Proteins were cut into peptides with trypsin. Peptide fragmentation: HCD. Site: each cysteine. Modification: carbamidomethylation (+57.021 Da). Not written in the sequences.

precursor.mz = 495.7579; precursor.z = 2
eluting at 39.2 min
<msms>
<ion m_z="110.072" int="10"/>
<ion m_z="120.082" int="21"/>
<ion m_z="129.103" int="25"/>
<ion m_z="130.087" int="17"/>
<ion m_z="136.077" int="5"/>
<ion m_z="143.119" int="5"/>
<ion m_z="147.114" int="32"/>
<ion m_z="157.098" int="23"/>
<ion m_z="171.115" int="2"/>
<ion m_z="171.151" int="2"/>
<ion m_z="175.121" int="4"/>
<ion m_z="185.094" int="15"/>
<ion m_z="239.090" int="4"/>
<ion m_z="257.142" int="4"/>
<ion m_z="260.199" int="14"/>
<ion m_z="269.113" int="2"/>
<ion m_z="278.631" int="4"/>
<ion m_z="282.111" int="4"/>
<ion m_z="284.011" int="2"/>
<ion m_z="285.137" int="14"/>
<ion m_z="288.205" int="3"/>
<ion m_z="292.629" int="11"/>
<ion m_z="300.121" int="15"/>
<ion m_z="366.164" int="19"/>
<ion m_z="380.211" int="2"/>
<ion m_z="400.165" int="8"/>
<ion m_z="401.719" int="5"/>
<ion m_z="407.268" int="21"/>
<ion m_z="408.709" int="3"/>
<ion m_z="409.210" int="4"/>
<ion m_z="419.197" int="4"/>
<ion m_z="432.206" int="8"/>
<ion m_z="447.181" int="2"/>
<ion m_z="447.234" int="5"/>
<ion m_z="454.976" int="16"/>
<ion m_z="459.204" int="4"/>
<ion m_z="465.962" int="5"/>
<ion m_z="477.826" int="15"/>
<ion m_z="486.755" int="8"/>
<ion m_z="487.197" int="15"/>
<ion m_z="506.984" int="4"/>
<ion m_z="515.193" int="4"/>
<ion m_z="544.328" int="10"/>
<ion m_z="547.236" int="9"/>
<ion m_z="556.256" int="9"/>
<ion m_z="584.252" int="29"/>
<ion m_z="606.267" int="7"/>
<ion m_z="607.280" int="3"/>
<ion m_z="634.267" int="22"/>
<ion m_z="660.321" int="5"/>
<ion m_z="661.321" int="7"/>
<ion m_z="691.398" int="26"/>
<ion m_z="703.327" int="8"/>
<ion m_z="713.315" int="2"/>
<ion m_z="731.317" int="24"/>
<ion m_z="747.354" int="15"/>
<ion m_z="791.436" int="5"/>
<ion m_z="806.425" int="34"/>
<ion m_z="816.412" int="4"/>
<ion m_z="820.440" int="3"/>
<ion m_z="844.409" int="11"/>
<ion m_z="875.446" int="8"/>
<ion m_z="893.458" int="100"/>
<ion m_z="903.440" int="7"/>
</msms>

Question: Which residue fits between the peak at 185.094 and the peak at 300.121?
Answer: Gap 115.027: aspartate (D), residue mass 115.027.

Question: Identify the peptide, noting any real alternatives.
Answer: PSDFHFLK
Probability correct: 99%
Alternative assignments: none in contention

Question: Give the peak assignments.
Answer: y1 = 147.11, y2 = 260.20, y3 = 407.27, y4 = 544.33, y5 = 691.40, y6 = 806.43, y7 = 893.46, y7++ = 447.23, b2 = 185.09, b3 = 300.12, b5 = 584.25, b5++ = 292.63, b6 = 731.32, b6++ = 366.16, b7 = 844.41, y1-H2O = 129.10, y1-NH3 = 130.09, y7-H2O = 875.45, b3-H2O = 282.11, b6-H2O = 713.32, a2 = 157.10, a5 = 556.26, a6 = 703.33, a7 = 816.41, precursor-H2O++ = 486.76, int. FH-CO = 257.14, int. FH = 285.14, int. DFH = 400.17, int. FHF = 432.21, int. SDFH = 487.20, int. DFHF = 547.24, immonium H = 110.07, immonium F = 120.08